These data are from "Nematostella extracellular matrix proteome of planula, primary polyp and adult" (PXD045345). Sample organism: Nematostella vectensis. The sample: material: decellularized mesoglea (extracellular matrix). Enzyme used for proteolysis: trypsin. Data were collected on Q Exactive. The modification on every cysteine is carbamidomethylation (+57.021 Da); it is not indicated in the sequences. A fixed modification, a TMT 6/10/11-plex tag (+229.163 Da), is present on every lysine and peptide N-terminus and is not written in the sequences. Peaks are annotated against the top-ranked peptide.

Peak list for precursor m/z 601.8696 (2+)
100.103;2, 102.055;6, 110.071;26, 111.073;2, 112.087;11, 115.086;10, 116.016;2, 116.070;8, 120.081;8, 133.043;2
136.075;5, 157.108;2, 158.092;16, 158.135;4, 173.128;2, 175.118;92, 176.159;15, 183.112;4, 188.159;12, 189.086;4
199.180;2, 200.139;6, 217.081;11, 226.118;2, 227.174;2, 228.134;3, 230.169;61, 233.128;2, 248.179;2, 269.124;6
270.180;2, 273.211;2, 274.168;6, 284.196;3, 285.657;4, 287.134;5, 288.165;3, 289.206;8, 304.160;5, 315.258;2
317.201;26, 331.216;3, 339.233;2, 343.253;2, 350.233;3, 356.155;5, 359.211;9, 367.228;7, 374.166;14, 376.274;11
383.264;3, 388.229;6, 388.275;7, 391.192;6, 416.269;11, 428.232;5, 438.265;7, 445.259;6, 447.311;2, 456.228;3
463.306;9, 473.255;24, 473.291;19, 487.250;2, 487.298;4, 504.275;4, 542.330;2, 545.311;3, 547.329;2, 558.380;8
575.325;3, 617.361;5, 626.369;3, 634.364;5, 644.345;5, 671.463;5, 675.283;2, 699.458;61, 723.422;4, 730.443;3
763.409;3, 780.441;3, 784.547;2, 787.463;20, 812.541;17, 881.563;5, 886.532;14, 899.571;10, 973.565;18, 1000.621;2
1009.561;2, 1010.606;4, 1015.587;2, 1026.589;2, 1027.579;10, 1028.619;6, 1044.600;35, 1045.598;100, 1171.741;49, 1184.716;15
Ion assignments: y1 175.12, y2 304.16, y3 391.19, y4 504.28, y5 617.36, y6 730.44, y7 787.46, y8 886.53, b1 317.20, b2 416.27, b3 473.29, b5 699.46, b6 812.54, b7 899.57, b8 1028.62, y1-H2O 157.11, y1-NH3 158.09, y2-NH3 287.13, y3-NH3 374.17, y4-NH3 487.25, b7-H2O 881.56, b8-H2O 1010.61, a1 289.21, a2 388.28, a5 671.46, a6 784.55, a8 1000.62, VGL internal 270.18, GLL internal 284.20, VGLL internal 383.26, immonium E 102.06, immonium R-NH3 112.09, cleaved tag 230.17
Ranked matches:
1) SVGLLISER 0.99
PTMs: only the fixed ones
Monoisotopic mass: 1201.7233 Da
Error: +1.1 ppm
Intensity explained: 46%
Cleavages seen: 8 of 8
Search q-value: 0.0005